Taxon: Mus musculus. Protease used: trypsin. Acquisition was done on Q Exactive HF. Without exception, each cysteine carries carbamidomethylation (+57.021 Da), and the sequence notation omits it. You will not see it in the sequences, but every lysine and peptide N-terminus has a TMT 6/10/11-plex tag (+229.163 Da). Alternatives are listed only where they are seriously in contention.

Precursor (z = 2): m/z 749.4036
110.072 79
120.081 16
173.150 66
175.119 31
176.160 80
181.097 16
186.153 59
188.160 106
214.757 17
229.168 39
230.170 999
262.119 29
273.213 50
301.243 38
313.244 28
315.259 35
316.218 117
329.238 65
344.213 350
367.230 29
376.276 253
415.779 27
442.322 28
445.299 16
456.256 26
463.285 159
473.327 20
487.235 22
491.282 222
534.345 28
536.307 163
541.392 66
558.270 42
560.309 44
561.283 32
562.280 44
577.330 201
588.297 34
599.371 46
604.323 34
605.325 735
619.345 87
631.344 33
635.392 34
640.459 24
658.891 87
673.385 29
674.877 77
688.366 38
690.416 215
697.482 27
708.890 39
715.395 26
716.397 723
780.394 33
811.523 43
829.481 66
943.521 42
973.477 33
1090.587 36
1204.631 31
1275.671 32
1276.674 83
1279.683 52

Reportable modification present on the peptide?
Yes. What should be reported: oxidation on M6.

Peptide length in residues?
8 residues long.

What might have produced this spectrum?
NFNLPM(+15.99)CK
Estimated confidence: secure, 99%

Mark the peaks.
y1+ (376.276), y2+ (536.307), y4+ (780.394), b1+ (344.213), b2+ (491.282), b3+ (605.325), y3-CH4SO+ (619.345), y4-CH4SO+ (716.397), y5-CH4SO+ (829.481), y6-CH4SO+ (943.521), y7-CH4SO+ (1090.587), b3-NH3+ (588.297), a1+ (316.218), a2+ (463.285), a3+ (577.330), imm F (120.081), whole tag (230.170)

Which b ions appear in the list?
b1, b2 and b3.

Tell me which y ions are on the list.
y1, y2 and y4.